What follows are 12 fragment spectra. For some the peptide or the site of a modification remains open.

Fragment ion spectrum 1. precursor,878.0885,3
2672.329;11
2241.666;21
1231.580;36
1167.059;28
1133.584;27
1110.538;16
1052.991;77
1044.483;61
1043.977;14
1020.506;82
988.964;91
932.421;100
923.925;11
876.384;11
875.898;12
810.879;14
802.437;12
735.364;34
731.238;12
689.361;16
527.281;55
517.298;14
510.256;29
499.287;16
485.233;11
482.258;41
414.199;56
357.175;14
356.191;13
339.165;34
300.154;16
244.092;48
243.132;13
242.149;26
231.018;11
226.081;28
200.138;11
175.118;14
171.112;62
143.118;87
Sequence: AVENIQINEEDNEISMLQEKER as its M+1 isotope
Confidence: strong
Alternative assignments: none found
Molecular formula: C108H179N31O43S
Share of listed intensity explained: 79%
Identified fragments:
143.118: a2
171.112: b2
175.118: y1
226.081: internal EN-H2O
242.149: internal IQ
243.132: internal EI
244.092: internal EN
300.154: b3
339.165: internal ENI-H2O
356.191: internal NIQ
357.175: internal ENI
414.199: b4
485.233: internal ENIQ
499.287: a5
510.256: b5-NH3
527.281: b5
689.361: y5
802.437: y6
810.879: y13++
932.421: y15++
988.964: y16++
1020.506: y8
1043.977: y17-H2O++
1044.483: y17-NH3++
1052.991: y17++
1133.584: y9

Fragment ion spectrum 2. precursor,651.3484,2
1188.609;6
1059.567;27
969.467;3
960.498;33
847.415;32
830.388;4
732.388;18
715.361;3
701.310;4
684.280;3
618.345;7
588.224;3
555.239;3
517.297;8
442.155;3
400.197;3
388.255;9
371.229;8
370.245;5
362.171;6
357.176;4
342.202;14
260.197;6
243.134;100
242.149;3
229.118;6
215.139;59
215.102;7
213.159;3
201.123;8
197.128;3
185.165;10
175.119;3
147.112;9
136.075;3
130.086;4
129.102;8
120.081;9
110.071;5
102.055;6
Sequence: IEVLDNTQ[+0.9840]QLK
Confidence: very strong
Alternative assignments: none found
Molecular formula: C56H96N14O21
Share of listed intensity explained: 87%
Identified fragments:
102.055: imm. E
129.102: y1-H2O
130.086: y1-NH3
147.112: y1
185.165: internal VL-CO
201.123: internal EV-CO
213.159: internal VL
215.139: a2
229.118: internal EV
242.149: internal QL
243.134: b2
260.197: y2
342.202: b3
370.245: y3-H2O
371.229: y3-NH3
388.255: y3
517.297: y4
618.345: y5
715.361: y6-NH3
732.388: y6
830.388: y7-NH3
847.415: y7
960.498: y8
1059.567: y9
1188.609: y10

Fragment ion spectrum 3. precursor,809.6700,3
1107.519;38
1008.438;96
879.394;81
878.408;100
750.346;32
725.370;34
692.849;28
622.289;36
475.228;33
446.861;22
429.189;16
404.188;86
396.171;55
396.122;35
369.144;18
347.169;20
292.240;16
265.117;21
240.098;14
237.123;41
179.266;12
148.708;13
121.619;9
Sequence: TYMSENAM[+15.9949]GSTMVEEQFAGGDR
Confidence: very weak
Alternative assignments: TYMSENAMGSTM[+15.9949]VEEQFAGGDR [very weak]; TYM[+15.9949]SENAMGSTMVEEQFAGGDR [very weak]
Identified fragments (top candidate):
237.123: a2
265.117: b2
347.169: y3
404.188: y4
475.228: y5
622.289: y6
750.346: y7
879.394: y8
1008.438: y9
1107.519: y10

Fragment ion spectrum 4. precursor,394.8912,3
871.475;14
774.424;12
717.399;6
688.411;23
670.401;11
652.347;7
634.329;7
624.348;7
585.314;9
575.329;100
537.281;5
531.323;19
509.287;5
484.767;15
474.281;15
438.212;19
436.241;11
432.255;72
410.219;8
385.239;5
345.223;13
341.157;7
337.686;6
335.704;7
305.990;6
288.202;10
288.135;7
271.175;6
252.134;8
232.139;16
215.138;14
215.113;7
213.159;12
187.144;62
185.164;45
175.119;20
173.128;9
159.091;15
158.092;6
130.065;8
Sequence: TLPPGWVSLGR
Confidence: very strong
Alternative assignments: none found
Molecular formula: C55H87N15O14
Share of listed intensity explained: 55%
Identified fragments:
158.092: y1-NH3
159.091: imm. W
175.119: y1
187.144: a2
215.113: y2-NH3
215.138: b2
232.139: y2
252.134: internal PPG
341.157: internal PGW
345.223: y3
432.255: y4
436.241: y8++
438.212: internal PPGW
484.767: y9++
531.323: y5
537.281: internal PPGWV
624.348: a6
634.329: b6-H2O
652.347: b6
717.399: y6
774.424: y7
871.475: y8

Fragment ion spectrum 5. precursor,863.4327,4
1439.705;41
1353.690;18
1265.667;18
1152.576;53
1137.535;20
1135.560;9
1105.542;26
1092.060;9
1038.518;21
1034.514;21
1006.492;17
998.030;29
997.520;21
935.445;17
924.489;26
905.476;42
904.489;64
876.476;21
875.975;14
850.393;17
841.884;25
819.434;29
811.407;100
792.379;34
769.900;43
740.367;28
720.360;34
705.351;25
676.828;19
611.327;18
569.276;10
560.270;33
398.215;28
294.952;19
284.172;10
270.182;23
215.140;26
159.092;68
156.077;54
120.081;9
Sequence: [+42.0106]-NPMFKFETTMTSWGLVVSSINNIAENVNHK
Confidence: very strong
Alternative assignments: none found
Molecular formula: C153H236N40O47S2
Share of listed intensity explained: 58%
Identified fragments:
120.081: imm. F
159.092: imm. W
270.182: internal GLV
284.172: y2
398.215: y3
611.327: y5
720.360: y13++
740.367: y6
769.900: y14++
811.407: y7
819.434: y15++
875.975: y16++
876.476: y16++ isotope
904.489: y17++
924.489: y8
997.520: y18++
998.030: y18++ isotope
1006.492: b17++
1135.560: y10-NH3
1152.576: y10
1265.667: y11

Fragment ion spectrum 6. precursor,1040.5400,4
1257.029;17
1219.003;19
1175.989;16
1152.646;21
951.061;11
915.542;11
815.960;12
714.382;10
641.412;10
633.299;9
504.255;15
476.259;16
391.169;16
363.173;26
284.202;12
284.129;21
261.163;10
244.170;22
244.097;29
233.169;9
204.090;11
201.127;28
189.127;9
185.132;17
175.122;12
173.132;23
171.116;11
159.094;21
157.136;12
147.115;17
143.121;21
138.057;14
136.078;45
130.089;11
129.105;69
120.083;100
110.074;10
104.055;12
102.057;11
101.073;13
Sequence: AGDFLEANYMNLQRSYTVAIAGYALAQMGRLKGPLLNK as its M+1 isotope
Confidence: very weak
Alternative assignments: AGDFLEAN[+0.9840]YMNLQRSYTVAIAGYALAQMGRLKGPLLNK [very weak]; AGDFLEANYMN[+0.9840]LQRSYTVAIAGYALAQMGRLKGPLLNK [very weak]; AGDFLEANYMNLQ[+0.9840]RSYTVAIAGYALAQMGRLKGPLLNK [very weak]
Identified fragments (top candidate):
101.073: a2
102.057: imm. E
104.055: imm. M
120.083: imm. F
129.105: y1-H2O
130.089: y1-NH3
136.078: imm. Y
143.121: internal VA-CO
147.115: y1
157.136: internal AI-CO
171.116: internal VA
173.132: internal TV-CO
185.132: internal AI
201.127: internal TV
244.097: b3
244.170: y4++
261.163: y2
284.202: internal VAI
363.173: a4
391.169: b4
476.259: a5
504.255: b5
633.299: b6
641.412: y6
915.542: y17++
951.061: y18++
1175.989: y32+++
1219.003: y33+++

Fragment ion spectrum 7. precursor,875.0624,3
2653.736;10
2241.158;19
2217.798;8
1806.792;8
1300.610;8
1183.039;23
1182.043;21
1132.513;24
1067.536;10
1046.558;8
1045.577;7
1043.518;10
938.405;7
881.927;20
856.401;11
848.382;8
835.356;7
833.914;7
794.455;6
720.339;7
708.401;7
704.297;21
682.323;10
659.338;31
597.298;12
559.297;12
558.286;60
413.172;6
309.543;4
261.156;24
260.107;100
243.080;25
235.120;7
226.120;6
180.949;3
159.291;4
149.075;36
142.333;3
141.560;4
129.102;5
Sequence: MQVDQEEPHVEEQQQQTPAENK as its M+1 isotope
Confidence: strong
Alternative assignments: none found
Molecular formula: C107H168N32O43S
Share of listed intensity explained: 55%
Identified fragments:
129.102: y1-H2O
235.120: internal PH
243.080: b2-NH3
260.107: b2
261.156: y2
558.286: y5
659.338: y6
881.927: y15++
1043.518: y9
1132.513: y19++
1182.043: y20++
1300.610: y11

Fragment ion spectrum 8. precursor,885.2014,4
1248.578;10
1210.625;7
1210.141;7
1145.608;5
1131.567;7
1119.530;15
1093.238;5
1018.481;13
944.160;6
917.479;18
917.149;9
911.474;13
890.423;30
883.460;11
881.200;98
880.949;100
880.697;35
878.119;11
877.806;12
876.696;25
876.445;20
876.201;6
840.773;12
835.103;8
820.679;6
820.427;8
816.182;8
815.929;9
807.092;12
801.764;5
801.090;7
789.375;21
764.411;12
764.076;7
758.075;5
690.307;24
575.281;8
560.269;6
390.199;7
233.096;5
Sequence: EMPTHLSLGAESKAEAKTPVLVETQTVDNANEK
Confidence: strong
Alternative assignments: none found
Molecular formula: C150H249N41O55S
Share of listed intensity explained: 74%
Identified fragments:
233.096: a2
390.199: y3
560.269: y10++
575.281: y5
690.307: y6
764.076: b22+++
764.411: b22+++ isotope
789.375: y7
807.092: b23+++
840.773: b24+++
880.697: parent-H2O++++
880.949: parent-NH3++++
881.200: parent-NH3++++ isotope
883.460: b25+++
890.423: y8
917.149: b26+++
917.479: b26+++ isotope
1018.481: y9
1093.238: y31+++
1119.530: y10
1145.608: b22++
1210.141: b23++
1248.578: y11

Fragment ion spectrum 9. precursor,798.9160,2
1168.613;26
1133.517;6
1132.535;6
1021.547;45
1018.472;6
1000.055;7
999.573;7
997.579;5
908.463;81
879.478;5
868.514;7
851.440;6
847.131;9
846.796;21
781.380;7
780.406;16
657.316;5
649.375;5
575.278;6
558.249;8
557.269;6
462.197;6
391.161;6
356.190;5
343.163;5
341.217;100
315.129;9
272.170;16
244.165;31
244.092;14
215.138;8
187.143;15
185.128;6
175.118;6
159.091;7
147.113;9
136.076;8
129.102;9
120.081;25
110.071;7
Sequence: IADQFLGAMYTLPR as its M+1 isotope
Confidence: strong
Alternative assignments: none found
Molecular formula: C73H114N18O20S
Share of listed intensity explained: 54%
Identified fragments:
120.081: imm. F
136.076: imm. Y
175.118: y1
185.128: b2
187.143: internal TL-CO
215.138: internal TL
244.092: internal DQ
272.170: y2
315.129: internal ADQ
391.161: internal DQF
462.197: internal ADQF
557.269: b5-H2O
558.249: b5-NH3
575.278: b5
780.406: y6
851.440: y7
908.463: y8
1021.547: y9
1168.613: y10

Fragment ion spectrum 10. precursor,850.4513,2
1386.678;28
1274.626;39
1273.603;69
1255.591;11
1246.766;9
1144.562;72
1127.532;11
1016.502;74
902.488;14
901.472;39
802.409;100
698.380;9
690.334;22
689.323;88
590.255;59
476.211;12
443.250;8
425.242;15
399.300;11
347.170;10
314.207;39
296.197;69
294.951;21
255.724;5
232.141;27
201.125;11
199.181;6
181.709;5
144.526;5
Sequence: LSLLEQDVIVNEDGR
Confidence: very strong
Alternative assignments: none found
Molecular formula: C72H122N20O27
Share of listed intensity explained: 82%
Identified fragments:
201.125: b2
232.141: y2
296.197: b3-H2O
314.207: b3
347.170: y3
443.250: internal SLLE
476.211: y4
590.255: y5
689.323: y6
802.409: y7
901.472: y8
1016.502: y9
1127.532: y10-NH3
1144.562: y10
1255.591: y11-H2O
1273.603: y11
1386.678: y12

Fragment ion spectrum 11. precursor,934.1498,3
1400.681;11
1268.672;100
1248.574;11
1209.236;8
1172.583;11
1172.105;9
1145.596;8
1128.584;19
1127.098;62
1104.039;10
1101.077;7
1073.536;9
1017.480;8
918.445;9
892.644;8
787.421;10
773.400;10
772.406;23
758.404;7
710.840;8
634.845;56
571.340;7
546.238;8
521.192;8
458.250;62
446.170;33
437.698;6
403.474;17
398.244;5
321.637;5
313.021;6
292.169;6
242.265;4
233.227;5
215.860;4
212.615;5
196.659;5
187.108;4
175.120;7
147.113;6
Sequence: SVVNSITGSSNVGDTLPTGQLSNIPWR as its M+1 isotope
Confidence: strong
Alternative assignments: none found
Molecular formula: C120H195N35O42
Share of listed intensity explained: 47%
Identified fragments:
175.120: y1
187.108: b2
458.250: y3
571.340: y4
634.845: y11++
758.404: b8
772.406: y6
1145.596: b12
1268.672: y11
1400.681: b15-H2O

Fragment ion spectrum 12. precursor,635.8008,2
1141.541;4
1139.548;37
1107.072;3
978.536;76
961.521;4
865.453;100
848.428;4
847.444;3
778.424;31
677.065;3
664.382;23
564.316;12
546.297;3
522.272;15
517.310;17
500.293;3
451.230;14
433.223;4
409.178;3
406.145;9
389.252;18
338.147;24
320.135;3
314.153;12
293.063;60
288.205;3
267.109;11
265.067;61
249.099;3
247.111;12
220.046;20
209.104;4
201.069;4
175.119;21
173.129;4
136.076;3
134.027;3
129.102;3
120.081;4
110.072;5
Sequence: MC[+57.0215]LSNFQTIR as its M+1 isotope
Confidence: strong
Alternative assignments: none found
Molecular formula: C53H88N16O16S2
Share of listed intensity explained: 48%
Identified fragments:
120.081: imm. F
175.119: y1
288.205: y2
389.252: y3
433.223: y7++
517.310: y4
664.382: y5
778.424: y6
847.444: y7-H2O
848.428: y7-NH3
865.453: y7
961.521: y8-NH3
978.536: y8

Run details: The biological material was derived from Homo sapiens. The digest was prepared with trypsin. Fragmented by HCD.